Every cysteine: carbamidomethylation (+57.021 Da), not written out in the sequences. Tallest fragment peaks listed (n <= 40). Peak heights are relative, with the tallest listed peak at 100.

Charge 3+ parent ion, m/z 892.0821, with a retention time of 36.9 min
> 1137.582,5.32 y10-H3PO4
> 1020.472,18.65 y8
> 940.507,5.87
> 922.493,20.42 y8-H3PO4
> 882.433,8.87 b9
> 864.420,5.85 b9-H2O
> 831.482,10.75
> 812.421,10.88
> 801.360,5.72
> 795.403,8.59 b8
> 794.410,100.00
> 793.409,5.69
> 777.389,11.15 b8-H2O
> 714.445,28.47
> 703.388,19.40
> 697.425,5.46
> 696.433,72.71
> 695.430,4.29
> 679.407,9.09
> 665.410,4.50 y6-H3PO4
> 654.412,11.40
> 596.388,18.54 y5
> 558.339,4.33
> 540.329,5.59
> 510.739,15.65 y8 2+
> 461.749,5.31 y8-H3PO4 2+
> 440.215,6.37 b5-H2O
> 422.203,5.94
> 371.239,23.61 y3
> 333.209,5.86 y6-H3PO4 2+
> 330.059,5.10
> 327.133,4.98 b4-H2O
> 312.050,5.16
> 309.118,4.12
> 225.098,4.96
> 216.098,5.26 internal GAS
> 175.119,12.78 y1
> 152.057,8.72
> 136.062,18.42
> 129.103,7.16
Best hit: EGASLLSHSPGTSSQSQPCS(+79.97)PKPVR (90%)
Mods: phosphorylation on S20 | Molecular formula: C107H177N34O42PS | Theoretical neutral mass: 2673.2218 Da | Cleavages seen: 6 of 24 | Species: Mus musculus | Precursor neutral mass: 2673.224 Da | Order taken from the database: E1-H8, P10-Q17, P18-S20, P21-K22, P23-V24

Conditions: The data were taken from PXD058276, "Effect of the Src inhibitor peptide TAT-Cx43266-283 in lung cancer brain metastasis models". The sample originates from Mus musculus. Lysis in 8 M urea/HEPES with phosphatase inhibitors, reduction with DTT, alkylation with iodoacetamide, immobilized trypsin digestion, AssayMAP Bravo desalting and TiO2 phosphopeptide enrichment; LC-MS/MS on a Q Exactive. Recorded for this sample: extract: phosphopeptides (titanium dioxide enrichment). Digestion enzyme: trypsin. Tandem mass spectra were obtained on Q Exactive.